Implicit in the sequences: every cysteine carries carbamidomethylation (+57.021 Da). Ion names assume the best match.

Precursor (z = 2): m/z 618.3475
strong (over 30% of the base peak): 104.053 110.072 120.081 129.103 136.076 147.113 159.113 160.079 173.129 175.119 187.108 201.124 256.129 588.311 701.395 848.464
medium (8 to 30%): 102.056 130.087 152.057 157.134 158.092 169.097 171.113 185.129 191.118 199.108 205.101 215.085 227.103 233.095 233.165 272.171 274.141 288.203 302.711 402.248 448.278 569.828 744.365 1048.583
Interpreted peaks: 102.06 [imm E]; 120.08 [imm F]; 158.09 [y1-17]; 159.11 [a2]; 169.10 [b2-18]; 171.11 [LG internal]; 173.13 [SL-28 internal]; 175.12 [y1]; 187.11 [b2]; 201.12 [SL internal]; 256.13 [b3-18]; 274.14 [b3]; 288.20 [y2]; 402.25 [y3]; 588.31 [y5]; 701.40 [y6]; 848.46 [y7]; 1048.58 [y9]
Candidates, best first:
1. SVSLFLGENIR selected as M+1	90%
Elemental formula: C55H91N15O17
Calculated monoisotopic mass: 1233.6717 Da
Share of listed intensity explained: 53%
Backbone bonds with an ion: 8 of 10
Measured neutral mass: 1234.680 Da (M+1 peak)
Order taken from the database: S1-V2, G7-E8

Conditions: Sample origin: Neurospora crassa. The sample: strain: FGSC 2489; genotype: wild type; medium: Vogel's salts, pre-grown on 2% sucrose; treatment: glucomannodextrins; dose: 2 mM; time: 2 minute; extract: IMAC phosphopeptide enrichment. Proteins were cut into peptides with trypsin. The mass spectrometer was Q Exactive.